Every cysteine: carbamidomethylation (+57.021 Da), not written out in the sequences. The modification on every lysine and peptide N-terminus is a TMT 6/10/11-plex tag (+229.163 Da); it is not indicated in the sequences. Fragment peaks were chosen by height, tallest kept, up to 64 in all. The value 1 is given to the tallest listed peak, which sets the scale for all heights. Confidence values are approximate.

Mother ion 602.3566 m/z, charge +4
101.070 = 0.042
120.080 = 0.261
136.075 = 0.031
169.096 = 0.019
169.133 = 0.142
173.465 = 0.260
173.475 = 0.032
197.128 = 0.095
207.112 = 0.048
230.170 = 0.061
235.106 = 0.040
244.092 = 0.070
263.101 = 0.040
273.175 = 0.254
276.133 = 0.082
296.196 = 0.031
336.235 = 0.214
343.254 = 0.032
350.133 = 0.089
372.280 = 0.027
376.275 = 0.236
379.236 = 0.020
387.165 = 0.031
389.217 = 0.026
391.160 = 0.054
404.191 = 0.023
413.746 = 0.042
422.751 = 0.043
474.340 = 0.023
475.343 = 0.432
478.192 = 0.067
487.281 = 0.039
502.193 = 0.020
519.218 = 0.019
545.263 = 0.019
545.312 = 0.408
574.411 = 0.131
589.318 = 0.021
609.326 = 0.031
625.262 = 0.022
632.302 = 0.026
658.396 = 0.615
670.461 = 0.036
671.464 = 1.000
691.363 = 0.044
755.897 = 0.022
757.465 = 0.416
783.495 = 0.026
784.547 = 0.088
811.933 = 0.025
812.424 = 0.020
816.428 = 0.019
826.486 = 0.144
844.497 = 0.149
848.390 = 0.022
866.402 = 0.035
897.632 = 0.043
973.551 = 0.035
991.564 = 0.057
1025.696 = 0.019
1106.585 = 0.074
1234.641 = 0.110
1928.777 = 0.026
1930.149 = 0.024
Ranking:
1) ISDIVSFDQFQLLPVVK	99%
Modified residues: only the fixed ones
Calculated mass: 2405.3976 Da
Error: -0.1 ppm
Matched intensity: 81%
Backbone bonds with an ion: 15 of 16
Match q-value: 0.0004
Protein: RNA helicase (CTHT_0023700, G0S512)
Location: 136-152
Peak assignments:
101.070 = 0.042 [imm(Q)]
120.080 = 0.261 [imm(F)]
136.075 = 0.031 [unknown]
169.096 = 0.019 [unknown]
169.133 = 0.142 [int PV-CO]
173.465 = 0.260 [unknown]
173.475 = 0.032 [unknown]
197.128 = 0.095 [int PV]
207.112 = 0.048 [int SF-CO]
230.170 = 0.061 [whole tag]
235.106 = 0.040 [int SF]
244.092 = 0.070 [int DQ]
263.101 = 0.040 [int FD]
273.175 = 0.254 [unknown]
276.133 = 0.082 [int QF]
296.196 = 0.031 [int PVV]
336.235 = 0.214 [y4 2+]
343.254 = 0.032 [b1]
350.133 = 0.089 [int SFD]
372.280 = 0.027 [unknown]
376.275 = 0.236 [y1]
379.236 = 0.020 [unknown]
387.165 = 0.031 [unknown]
389.217 = 0.026 [int FQL]
391.160 = 0.054 [int FDQ]
404.191 = 0.023 [int QFQ]
413.746 = 0.042 [unknown]
422.751 = 0.043 [unknown]
474.340 = 0.023 [unknown]
475.343 = 0.432 [y2]
478.192 = 0.067 [int SFDQ]
487.281 = 0.039 [unknown]
502.193 = 0.020 [unknown]
519.218 = 0.019 [int DQFQ]
545.263 = 0.019 [unknown]
545.312 = 0.408 [b3]
574.411 = 0.131 [y3]
589.318 = 0.021 [unknown]
609.326 = 0.031 [unknown]
625.262 = 0.022 [unknown]
632.302 = 0.026 [unknown]
658.396 = 0.615 [b4]
670.461 = 0.036 [unknown]
671.464 = 1.000 [y4]
691.363 = 0.044 [unknown]
755.897 = 0.022 [unknown]
757.465 = 0.416 [b5]
783.495 = 0.026 [unknown]
784.547 = 0.088 [y5]
811.933 = 0.025 [unknown]
812.424 = 0.020 [unknown]
816.428 = 0.019 [unknown]
826.486 = 0.144 [b6-H2O]
844.497 = 0.149 [b6]
848.390 = 0.022 [unknown]
866.402 = 0.035 [unknown]
897.632 = 0.043 [y6]
973.551 = 0.035 [b7-H2O]
991.564 = 0.057 [b7]
1025.696 = 0.019 [y7]
1106.585 = 0.074 [b8]
1234.641 = 0.110 [b9]
1928.777 = 0.026 [unknown]
1930.149 = 0.024 [unknown]

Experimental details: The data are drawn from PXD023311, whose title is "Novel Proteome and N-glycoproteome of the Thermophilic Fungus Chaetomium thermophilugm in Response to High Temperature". The specimen is from Thermochaetoides thermophila. The sample: strain: CGMCC 3.17990; material: mycelium; medium: CCM medium; time: 3 days growth; temperature: 30, 50 and 55 °C mixed in one TMT set; fraction: 2. Protein cleavage by trypsin. The measurements used Q Exactive Plus as the mass spectrometer and HCD for fragmentation.